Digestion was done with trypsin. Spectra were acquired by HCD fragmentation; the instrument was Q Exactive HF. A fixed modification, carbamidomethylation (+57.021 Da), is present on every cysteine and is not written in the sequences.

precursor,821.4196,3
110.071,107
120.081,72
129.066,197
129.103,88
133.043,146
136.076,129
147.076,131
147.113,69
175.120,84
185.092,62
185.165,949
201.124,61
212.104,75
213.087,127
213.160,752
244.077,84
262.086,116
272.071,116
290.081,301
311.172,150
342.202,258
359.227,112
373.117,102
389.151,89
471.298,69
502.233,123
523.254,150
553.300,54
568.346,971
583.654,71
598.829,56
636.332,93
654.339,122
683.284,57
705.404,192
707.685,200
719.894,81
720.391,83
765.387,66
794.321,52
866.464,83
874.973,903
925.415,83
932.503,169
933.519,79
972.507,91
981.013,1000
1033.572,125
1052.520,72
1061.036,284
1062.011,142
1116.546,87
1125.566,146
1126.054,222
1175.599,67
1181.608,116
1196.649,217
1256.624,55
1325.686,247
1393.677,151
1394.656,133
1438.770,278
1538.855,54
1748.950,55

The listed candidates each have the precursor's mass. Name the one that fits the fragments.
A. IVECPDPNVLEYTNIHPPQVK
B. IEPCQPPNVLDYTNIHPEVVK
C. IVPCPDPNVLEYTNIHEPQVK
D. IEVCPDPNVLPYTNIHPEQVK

A

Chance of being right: 0.99
Assignments: 110.071 [imm. H]; 129.103 [y1-H2O]; 133.043 [imm. C(cam)]; 136.076 [imm. Y]; 147.113 [y1]; 185.092 [int. PD-CO]; 185.165 [a2]; 212.104 [int. PN]; 213.087 [int. PD]; 213.160 [b2]; 262.086 [int. EC-CO]; 272.071 [int. EC-H2O]; 290.081 [int. EC]; 311.172 [int. PNV]; 342.202 [b3]; 373.117 [int. CPD]; 389.151 [int. VEC]; 471.298 [y4]; 502.233 [b4]; 523.254 [int. PDPNV]; 553.300 [int. PNVLE]; 568.346 [y5]; 598.829 [y10 2+]; 654.339 [y11-H2O 2+]; 705.404 [y6]; 707.685 [y18 3+]; 719.894 [y12 2+]; 720.391 [y12 2+ isotope]; 866.464 [y15-NH3 2+]; 874.973 [y15 2+]; 925.415 [b8]; 972.507 [y17-NH3 2+]; 981.013 [y17 2+]; 1033.572 [y9]; 1052.520 [y18-NH3 2+]; 1061.036 [y18 2+]; 1116.546 [y19-H2O 2+]; 1125.566 [y19 2+]; 1196.649 [y10]; 1325.686 [y11]; 1438.770 [y12]; 1748.950 [y15]